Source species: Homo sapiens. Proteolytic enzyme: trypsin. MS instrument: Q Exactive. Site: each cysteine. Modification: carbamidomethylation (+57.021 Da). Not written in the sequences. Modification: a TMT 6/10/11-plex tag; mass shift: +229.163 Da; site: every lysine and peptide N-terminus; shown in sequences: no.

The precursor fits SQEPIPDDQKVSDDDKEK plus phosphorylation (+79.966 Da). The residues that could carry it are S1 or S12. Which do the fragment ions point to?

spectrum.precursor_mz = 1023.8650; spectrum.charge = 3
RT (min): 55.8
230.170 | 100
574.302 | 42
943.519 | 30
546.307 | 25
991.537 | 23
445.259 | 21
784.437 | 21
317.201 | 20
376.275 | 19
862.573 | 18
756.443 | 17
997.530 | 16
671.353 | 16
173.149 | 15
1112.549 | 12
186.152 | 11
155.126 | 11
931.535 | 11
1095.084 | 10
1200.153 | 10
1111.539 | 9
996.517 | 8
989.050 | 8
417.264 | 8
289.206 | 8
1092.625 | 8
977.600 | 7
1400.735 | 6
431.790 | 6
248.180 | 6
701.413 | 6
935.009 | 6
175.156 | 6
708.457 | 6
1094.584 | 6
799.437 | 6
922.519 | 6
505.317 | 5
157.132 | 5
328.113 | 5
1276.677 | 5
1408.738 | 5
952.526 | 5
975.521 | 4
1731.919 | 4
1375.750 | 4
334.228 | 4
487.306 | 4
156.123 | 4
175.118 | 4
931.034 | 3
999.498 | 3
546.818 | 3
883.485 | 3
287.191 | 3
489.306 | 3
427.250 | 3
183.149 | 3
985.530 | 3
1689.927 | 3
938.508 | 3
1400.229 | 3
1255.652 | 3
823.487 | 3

The modification is placed on S12, which gives SQEPIPDDQKVS[Phospho]DDDKEK. Fits S12, not S1: b2 at 445.259, b3 at 574.302 and b5 at 784.437.

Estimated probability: 99%
Ion assignments: cleaved tag 230.170, a1 289.206, b1 317.201, int. PDD 328.113, y1 376.275, a2 417.264, b2-H2O 427.250, y3++ 431.790, b2 445.259, y2-H2O 487.306, y4++ 489.306, y2 505.317, a3 546.307, y5++ 546.818, b3 574.302, b4 671.353, a5 756.443, b5 784.437, y3 862.573, y10-H3PO4++ 931.034, y4 977.600, b7 996.517, y5 1092.625, y13-H3PO4++ 1094.584, y13-H3PO4++ iso1 1095.084, b8 1111.539, y7-H3PO4 1276.677, y8-H3PO4 1375.750